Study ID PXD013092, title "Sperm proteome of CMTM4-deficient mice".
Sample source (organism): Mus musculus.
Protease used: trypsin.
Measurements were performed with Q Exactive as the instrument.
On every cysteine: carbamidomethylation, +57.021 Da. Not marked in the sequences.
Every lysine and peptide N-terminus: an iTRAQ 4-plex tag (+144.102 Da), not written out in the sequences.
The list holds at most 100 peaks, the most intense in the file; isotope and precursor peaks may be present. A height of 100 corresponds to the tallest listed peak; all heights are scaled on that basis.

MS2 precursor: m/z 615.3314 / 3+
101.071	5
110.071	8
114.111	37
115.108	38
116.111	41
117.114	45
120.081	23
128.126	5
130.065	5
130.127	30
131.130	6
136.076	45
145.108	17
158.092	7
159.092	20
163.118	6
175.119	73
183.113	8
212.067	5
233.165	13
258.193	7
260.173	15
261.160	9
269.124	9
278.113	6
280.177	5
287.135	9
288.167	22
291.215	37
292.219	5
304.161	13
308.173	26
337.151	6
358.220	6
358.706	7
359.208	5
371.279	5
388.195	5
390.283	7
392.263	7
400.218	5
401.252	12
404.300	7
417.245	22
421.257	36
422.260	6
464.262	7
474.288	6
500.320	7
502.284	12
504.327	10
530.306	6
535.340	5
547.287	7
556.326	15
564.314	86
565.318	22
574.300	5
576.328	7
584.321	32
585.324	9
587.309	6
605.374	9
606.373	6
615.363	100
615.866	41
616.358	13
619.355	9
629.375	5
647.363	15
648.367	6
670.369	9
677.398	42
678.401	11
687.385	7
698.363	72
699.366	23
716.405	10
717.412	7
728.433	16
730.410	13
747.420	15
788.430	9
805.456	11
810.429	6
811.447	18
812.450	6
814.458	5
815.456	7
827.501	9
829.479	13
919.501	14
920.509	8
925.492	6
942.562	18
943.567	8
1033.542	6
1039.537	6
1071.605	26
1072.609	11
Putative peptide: YLYNLNNQIFIER (0.99)
Mods: only the fixed ones; Precursor error: -1.4 ppm; Share of listed intensity explained: 56%; Bond coverage: 12 of 12; Protein match: WASH complex subunit 4 (Washc4, Q3UMB9); Position in protein: 796-808; Taxon: Mus musculus; Neutral mass: 1842.972 Da; Stretches of unproven order: none
Labelled peaks: 101.071 immonium Q, 114.111 tag reporter, 115.108 tag reporter, 116.111 tag reporter, 117.114 tag reporter, 120.081 immonium F, 136.076 immonium Y, 145.108 cleaved tag, 158.092 y1-NH3, 175.119 y1, 233.165 int(IF-CO), 261.160 int(IF), 278.113 int(YN), 280.177 a1, 287.135 y2-NH3, 304.161 y2, 308.173 b1, 400.218 y3-NH3, 417.245 y3, 421.257 b2, 422.260 b2 isotope, 547.287 y4-NH3, 556.326 a3, 564.314 y4, 565.318 y4 isotope, 584.321 b3, 585.324 b3 isotope, 670.369 a4, 677.398 y5, 678.401 y5 isotope, 698.363 b4, 699.366 b4 isotope, 788.430 y6-NH3, 805.456 y6, 811.447 b5, 812.450 b5 isotope, 919.501 y7, 920.509 y7 isotope, 925.492 b6, 1033.542 y8, 1039.537 b7